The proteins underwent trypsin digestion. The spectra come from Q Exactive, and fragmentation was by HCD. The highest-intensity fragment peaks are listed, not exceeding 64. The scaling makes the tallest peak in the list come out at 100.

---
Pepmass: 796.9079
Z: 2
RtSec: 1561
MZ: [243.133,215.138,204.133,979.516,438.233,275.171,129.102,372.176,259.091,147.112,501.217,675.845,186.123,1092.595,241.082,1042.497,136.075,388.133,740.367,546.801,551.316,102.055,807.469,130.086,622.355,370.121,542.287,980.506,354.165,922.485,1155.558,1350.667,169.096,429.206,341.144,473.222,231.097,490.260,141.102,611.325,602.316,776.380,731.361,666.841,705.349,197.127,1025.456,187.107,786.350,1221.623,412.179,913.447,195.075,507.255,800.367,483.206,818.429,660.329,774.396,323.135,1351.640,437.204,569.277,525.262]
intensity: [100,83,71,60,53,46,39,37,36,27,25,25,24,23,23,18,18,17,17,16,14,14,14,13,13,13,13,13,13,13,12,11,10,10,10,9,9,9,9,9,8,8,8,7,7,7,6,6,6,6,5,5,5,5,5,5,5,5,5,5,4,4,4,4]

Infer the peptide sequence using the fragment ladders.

From precursor m/z 796.9079 and charge 2+, the neutral mass comes to 1591.801 Da.

y series, read from the C-terminus, starting from water plus a proton (19.018):
y1 147.112: +128.094 = K
y2 204.133: +57.021 = G
y3 275.171: +71.038 = A
y4 438.233: +163.062 = Y
y5 551.316: +113.083 = L/I
y6 622.355: +71.039 = A
y7 807.469: +185.114 = K(+57.02)
y9 979.516: +172.047 = a gap that may be D + G (this step gives no order)
y10 1092.595: +113.079 = L/I
Interval from the last y ion to the full peptide (MH+): 500.21 = a gap that this step does not resolve

Reading the b ions from the N-terminus, with a proton (1.007) as the start:
b2 243.133: +242.126 = a gap that may be E + L/I, or K + N (this step gives no order)
b3 372.176: +129.043 = E
b4 501.217: +129.041 = E
b(n) 786.350: +285.133 = a gap that may be E + R, or V + W (this step gives no order)
b(n) 1042.497: +256.147 = a gap that may be K + Q (this step gives no order)

Sequence with mass gaps: [242.126]EEL[172.047]K[Carbamidomethyl]ALYAGK. Read L as L or I.

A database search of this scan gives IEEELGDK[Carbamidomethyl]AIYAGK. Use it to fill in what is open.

242.126: IE, 242.127 by calculation
172.047: GD, 172.048 by calculation
Peptide mass: 1591.809 Da (calculated).

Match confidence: 90%
Peak labels: b2 243.133 | a2 215.138 | y2 204.133 | y9 979.516 | y4 438.233 | y3 275.171 | y1-H2O 129.102 | b3 372.176 | int. EE 259.091 | y1 147.112 | b4 501.217 | y12 2+ 675.845 | y2-H2O 186.123 | y10 1092.595 | int. EE-H2O 241.082 | b9 1042.497 | immonium Y 136.075 | int. EEE 388.133 | y13 2+ 740.367 | y10 2+ 546.801 | y5 551.316 | immonium E 102.055 | y7 807.469 | y1-NH3 130.086 | y6 622.355 | int. EEE-H2O 370.121 | b3-H2O 354.165 | int. GDK[Carbamidomethyl]A 429.206 | a4 473.222 | int. EE-CO 231.097 | y9 2+ 490.260 | y11 2+ 611.325 | y11-H2O 2+ 602.316 | y13-H2O 2+ 731.361 | y12-H2O 2+ 666.841 | y2-NH3 187.107 | b7 786.350 | b4-H2O 483.206